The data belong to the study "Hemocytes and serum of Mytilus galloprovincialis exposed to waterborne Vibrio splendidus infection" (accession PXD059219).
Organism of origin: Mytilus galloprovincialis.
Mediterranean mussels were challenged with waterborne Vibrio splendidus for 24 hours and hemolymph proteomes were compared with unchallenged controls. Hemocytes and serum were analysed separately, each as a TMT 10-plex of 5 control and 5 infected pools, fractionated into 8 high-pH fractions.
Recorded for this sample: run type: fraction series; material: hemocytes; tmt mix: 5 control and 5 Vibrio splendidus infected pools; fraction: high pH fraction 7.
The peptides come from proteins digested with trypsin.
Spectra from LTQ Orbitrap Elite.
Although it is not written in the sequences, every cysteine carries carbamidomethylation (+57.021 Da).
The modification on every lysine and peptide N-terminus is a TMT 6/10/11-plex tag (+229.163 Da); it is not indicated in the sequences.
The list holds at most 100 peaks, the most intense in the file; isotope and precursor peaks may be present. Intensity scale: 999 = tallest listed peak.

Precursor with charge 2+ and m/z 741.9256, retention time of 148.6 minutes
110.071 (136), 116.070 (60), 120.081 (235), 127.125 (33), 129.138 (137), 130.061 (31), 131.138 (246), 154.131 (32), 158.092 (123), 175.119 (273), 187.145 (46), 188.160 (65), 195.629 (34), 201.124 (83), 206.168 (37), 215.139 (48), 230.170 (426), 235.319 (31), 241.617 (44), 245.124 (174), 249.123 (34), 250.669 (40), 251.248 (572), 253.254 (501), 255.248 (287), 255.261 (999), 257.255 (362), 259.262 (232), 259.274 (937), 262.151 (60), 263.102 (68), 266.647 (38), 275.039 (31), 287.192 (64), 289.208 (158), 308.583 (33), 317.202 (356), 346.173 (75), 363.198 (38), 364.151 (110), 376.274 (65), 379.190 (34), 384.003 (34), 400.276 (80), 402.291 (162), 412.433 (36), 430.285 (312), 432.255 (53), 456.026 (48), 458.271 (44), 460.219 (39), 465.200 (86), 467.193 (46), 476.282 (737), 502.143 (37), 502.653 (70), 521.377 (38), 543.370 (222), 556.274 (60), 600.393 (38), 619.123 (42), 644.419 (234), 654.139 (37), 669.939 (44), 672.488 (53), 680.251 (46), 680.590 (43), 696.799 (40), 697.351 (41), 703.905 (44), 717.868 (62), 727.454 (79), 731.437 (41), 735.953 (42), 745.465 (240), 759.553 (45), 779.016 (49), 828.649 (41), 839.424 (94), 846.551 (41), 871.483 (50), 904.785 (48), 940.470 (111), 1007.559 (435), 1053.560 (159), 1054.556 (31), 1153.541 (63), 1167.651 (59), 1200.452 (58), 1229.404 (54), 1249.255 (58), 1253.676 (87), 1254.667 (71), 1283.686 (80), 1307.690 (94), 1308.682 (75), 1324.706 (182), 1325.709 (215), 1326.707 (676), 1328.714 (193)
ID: SLLTTFDLTSR [99%]
Mods: only the fixed ones
Precursor error: +5.0 ppm
Backbone bonds with an ion: 9 of 10
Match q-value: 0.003
Source protein: Heparan sulfate proteoglycan 2 (Perlecan) (MGAL_10B082162, A0A8B6H9R0)
Position in protein: 143-153
Organism: Mytilus galloprovincialis
Observed mass: 1481.837 Da
Termini: one end was not made by the enzyme
Stretches of unproven order: F6-D7
Ions assigned: 120.081 [F immonium]; 127.125 [tag reporter]; 129.138 [tag reporter]; 131.138 [tag reporter]; 158.092 [y1-NH3]; 175.119 [y1]; 230.170 [tag ion]; 245.124 [y2-NH3]; 262.151 [y2]; 289.208 [a1]; 317.202 [b1]; 346.173 [y3-NH3]; 363.198 [y3]; 364.151 [TFD internal]; 402.291 [a2]; 430.285 [b2]; 458.271 [y4-H2O]; 465.200 [TTFD internal]; 476.282 [y4]; 543.370 [b3]; 644.419 [b4]; 727.454 [b5-H2O]; 745.465 [b5]; 839.424 [y7]; 940.470 [y8]; 1007.559 [b7]; 1053.560 [y9]; 1054.556 [y9 isotope]